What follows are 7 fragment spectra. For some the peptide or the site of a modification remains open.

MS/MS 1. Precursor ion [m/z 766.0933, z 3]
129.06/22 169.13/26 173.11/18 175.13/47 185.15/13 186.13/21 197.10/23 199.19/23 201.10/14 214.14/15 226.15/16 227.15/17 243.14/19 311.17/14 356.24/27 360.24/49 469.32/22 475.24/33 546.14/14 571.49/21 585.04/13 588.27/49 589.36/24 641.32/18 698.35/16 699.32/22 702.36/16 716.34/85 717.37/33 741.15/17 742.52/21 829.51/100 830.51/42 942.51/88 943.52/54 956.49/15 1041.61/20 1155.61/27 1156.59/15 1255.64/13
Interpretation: no confident match

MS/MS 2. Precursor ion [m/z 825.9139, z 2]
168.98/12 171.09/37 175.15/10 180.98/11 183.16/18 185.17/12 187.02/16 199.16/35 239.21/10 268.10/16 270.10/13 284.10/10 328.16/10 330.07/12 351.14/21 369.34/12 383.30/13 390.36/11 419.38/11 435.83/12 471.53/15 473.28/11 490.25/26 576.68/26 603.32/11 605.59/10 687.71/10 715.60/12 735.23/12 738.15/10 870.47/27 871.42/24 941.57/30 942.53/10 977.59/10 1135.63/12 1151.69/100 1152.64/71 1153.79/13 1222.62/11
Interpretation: not identified

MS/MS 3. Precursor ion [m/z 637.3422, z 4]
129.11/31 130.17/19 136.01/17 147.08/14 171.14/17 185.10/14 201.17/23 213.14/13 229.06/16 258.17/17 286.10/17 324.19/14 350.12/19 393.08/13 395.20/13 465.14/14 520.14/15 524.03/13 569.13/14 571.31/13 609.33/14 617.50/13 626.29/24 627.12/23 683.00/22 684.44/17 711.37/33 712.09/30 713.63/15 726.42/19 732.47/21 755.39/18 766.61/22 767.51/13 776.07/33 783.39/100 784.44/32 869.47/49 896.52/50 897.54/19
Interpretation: unassigned

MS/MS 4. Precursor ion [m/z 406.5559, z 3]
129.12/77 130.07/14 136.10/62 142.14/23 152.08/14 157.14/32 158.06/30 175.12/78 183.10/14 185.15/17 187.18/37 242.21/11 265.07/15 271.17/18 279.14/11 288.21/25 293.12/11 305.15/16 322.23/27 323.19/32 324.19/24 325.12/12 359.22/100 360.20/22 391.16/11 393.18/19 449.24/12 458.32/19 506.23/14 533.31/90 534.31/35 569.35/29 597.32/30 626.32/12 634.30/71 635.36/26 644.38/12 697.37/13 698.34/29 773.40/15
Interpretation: not identified

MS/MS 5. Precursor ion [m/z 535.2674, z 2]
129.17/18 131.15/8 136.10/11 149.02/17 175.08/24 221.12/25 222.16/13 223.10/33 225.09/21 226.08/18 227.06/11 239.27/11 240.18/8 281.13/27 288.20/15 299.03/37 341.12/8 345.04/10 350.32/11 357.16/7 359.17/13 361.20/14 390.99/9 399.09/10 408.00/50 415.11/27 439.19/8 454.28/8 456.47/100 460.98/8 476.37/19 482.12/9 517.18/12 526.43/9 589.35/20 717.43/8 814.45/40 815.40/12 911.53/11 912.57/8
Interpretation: unidentified

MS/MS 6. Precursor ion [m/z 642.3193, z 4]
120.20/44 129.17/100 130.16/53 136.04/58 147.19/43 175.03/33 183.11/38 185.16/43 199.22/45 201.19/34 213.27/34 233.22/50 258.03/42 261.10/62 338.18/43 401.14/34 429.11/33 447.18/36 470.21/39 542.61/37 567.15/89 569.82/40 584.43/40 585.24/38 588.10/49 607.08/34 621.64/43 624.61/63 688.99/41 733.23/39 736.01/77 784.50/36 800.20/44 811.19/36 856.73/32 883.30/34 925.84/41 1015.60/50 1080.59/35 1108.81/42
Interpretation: unidentified

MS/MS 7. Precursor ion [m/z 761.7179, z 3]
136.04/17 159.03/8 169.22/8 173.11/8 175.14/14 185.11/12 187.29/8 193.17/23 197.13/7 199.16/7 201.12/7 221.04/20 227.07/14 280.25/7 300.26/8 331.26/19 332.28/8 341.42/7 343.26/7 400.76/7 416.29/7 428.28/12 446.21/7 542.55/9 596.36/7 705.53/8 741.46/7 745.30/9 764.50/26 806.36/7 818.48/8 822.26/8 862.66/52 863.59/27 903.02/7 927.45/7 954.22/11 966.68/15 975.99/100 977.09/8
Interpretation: no confident match

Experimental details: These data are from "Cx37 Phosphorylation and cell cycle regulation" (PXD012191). In terms of species, the sample is from Mus musculus. For these measurements the instrument was Orbitrap Fusion Lumos. Expect fragment mass errors of up to 0.5 m/z.